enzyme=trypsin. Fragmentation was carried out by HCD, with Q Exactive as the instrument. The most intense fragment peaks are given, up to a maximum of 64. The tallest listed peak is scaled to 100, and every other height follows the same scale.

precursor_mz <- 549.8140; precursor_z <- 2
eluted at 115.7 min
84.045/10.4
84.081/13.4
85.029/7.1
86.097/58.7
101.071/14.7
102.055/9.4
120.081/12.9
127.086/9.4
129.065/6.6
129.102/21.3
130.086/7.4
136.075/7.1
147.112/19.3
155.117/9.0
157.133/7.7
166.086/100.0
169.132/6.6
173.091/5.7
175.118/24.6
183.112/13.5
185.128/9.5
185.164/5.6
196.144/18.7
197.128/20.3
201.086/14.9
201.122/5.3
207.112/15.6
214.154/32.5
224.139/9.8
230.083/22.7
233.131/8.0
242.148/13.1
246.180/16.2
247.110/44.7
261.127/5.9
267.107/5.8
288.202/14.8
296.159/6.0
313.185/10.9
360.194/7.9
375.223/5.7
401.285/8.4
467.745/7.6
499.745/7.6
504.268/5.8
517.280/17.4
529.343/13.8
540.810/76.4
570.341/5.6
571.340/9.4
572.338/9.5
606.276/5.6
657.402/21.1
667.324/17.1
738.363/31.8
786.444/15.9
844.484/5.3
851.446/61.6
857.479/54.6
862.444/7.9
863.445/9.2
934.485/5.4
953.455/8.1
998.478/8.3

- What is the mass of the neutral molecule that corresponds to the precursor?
  The calculation (m/z − 1.00728) × 2 returns 1097.613 Da.

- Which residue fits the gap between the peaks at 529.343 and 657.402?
  The peaks are 128.059 apart, matching glutamine (Q) with residue mass 128.059.

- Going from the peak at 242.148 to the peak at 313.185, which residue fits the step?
  For a gap of 71.037, the match is alanine (A), with residue mass 71.037.

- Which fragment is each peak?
  - 84.05: E-H2O immonium
- 86.10: L/I immonium
- 101.07: a1
- 102.06: E immonium
- 175.12: y1
- 214.15: a2
- 224.14: b2-H2O
- 242.15: b2
- 288.20: y2
- 296.16: b3-NH3
- 313.19: b3
- 401.29: y3
- 529.34: y4
- 540.81: prec-H2O++
- 657.40: y5
- 786.44: y6
- 857.48: y7

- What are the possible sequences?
  * QIAEQQLLR [99%]

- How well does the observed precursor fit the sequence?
  The theoretical m/z is 549.8169, which gives an error of -5.3 ppm.

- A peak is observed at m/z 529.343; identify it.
  At m/z 529.343: y4, corresponding to the last 4 residues (QLLR), charge 1+.